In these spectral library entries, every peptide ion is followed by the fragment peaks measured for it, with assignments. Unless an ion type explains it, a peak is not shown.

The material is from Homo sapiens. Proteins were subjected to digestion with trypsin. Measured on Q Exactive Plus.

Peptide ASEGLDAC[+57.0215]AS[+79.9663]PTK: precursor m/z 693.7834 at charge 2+
| 129.1019 | 15 | "y1-H2O"
| 131.0811 | 14 | "a2"
| 141.0656 | 18 | "b2-H2O"
| 147.1121 | 12 | "y1"
| 159.0761 | 33 | "b2"
| 187.0704 | 11 | "int(EG)"
| 189.0861 | 10 | "int(SE-CO)"
| 199.0712 | 12 | "int(SE-H2O)"
| 217.0813 | 10 | "int(SE)"
| 248.1587 | 4 | "y2"
| 270.1077 | 18 | "b3-H2O"
| 274.1032 | 21 | "int(SEG)"
| 327.1284 | 13 | "b4-H2O"
| 345.1391 | 11 | "b4"
| 345.2125 | 35 | "y3"
| 414.2328 | 13 | "y4-H3PO4"
| 485.2696 | 31 | "y5-H3PO4"
| 645.2996 | 27 | "y6-H3PO4"
| 716.3375 | 47 | "y7-H3PO4"
| 814.3176 | 40 | "y7"
| 831.3648 | 100 | "y8-H3PO4"
| 929.3420 | 64 | "y8"
| 1001.4672 | 49 | "y10-H3PO4"
ID confidence: confident